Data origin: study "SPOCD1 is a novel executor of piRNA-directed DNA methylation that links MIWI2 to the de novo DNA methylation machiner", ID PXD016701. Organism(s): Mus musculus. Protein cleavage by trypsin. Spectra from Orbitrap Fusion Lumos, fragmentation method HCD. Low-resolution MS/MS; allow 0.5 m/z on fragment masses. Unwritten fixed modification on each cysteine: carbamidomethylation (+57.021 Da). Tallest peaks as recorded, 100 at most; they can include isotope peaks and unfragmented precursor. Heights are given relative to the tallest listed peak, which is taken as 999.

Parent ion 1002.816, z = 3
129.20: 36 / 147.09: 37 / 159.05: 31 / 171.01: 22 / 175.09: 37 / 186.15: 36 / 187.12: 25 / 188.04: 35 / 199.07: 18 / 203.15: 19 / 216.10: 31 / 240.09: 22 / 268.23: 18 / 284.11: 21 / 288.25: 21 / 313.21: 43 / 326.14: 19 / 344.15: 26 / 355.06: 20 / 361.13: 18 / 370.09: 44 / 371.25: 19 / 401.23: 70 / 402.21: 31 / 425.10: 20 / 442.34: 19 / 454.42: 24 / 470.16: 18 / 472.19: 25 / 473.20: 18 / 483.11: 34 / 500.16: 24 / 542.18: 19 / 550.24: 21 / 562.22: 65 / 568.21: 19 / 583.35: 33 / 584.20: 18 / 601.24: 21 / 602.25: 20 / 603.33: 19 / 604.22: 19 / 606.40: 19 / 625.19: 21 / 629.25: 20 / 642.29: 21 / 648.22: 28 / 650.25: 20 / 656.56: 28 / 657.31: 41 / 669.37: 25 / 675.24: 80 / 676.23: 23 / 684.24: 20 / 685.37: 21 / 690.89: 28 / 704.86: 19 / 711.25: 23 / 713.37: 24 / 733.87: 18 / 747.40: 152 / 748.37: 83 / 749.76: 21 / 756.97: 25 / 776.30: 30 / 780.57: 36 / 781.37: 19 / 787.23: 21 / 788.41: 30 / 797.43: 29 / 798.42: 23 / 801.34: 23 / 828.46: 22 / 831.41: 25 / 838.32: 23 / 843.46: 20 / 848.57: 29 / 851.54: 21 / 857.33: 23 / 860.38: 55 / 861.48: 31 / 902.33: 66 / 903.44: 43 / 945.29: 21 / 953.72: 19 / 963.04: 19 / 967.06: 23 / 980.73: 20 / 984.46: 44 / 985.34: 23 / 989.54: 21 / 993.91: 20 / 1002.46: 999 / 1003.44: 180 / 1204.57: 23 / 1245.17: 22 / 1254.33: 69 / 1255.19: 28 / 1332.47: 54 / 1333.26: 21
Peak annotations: 175.09 [y1] | 288.25 [y2] | 562.22 [y4] | 675.24 [y5] | 788.41 [y6] | 1332.47 [y11] | 1254.33 [y22++] | 216.10 [b2] | 344.15 [b3] | 401.23 [b4] | 500.16 [b5] | 601.24 [b6] | 657.31 [y5-H2O] | 326.14 [b3-H2O] | 483.11 [b5-NH3] | 684.24 [b7-H2O] | 188.04 [a2] | 676.23 [y5 isotope]
First choice: NTQGVTTISTPSKETEEGEDNLLCNLR (0.99)
Monoisotopic mass: 3005.4248 Da
Intensity explained: 17%
Source protein: Integrator complex subunit 2 (Ints2, Q80UK8)
Location: 959-985
Organism: Mus musculus